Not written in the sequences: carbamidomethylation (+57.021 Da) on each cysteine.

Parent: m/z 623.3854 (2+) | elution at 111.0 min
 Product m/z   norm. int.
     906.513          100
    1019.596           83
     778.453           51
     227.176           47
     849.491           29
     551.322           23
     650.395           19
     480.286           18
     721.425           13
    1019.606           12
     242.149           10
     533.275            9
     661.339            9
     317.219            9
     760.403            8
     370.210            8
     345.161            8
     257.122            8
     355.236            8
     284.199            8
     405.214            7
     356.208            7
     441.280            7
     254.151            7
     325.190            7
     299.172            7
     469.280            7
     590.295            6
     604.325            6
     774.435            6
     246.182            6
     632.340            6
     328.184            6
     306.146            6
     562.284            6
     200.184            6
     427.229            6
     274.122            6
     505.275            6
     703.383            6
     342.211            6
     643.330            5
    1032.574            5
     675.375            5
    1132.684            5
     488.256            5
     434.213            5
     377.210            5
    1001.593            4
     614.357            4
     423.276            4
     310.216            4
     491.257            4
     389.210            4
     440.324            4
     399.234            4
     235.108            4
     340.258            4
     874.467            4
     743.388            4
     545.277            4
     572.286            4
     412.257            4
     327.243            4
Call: LLLGAGAVAYAVK, 99%
PTMs: none
Formula: C59H100N14O15
Calculated monoisotopic mass: 1244.7493 Da
Explained intensity: 64%
Backbone bonds with an ion: 11 of 12
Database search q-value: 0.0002
Protein's organism: Xenopus laevis
Interpreted peaks:
b2 227.176
internal AY 235.108
internal LGA 242.149
y2 246.182
internal LLG 284.199
internal LGAG 299.172
internal AYA 306.146
y3 317.219
b3 340.258
internal LLGA 355.236
internal AVAY 405.214
y4 480.286
y5 551.322
y6 650.395
y7 721.425
y8 778.453
y9 849.491
y10 906.513
y11 1019.596
y12 1132.684

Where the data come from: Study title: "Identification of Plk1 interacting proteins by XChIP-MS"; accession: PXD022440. Sampled organism(s): Xenopus laevis. The study asks which chromatin-bound and nuclear proteins interact with Polo-like kinase 1 during unperturbed DNA replication in Xenopus egg extracts. Sperm nuclei replicated in extract for 15 or 60 minutes were cross-linked, their chromatin was sheared, and it was immunoprecipitated with anti-Plk1 or pre-immune control serum before shotgun proteomics. Formaldehyde cross-linked nuclei, sonication, immunoprecipitation with anti-Plk1 or pre-immune serum on protein A Sepharose, short SDS-PAGE, in-gel trypsin digestion; nanoRSLC C18 75 cm, 180 min gradient, TripleTOF 4600, DDA top 20 CID. Recorded for this sample: material: chromatin immunoprecipitate from sperm nuclei replicated in egg extract; extract: formaldehyde cross-linked chromatin immunoprecipitation, in-gel tryptic digest. Protein cleavage by trypsin. Note that the instrument was TripleTOF 4600.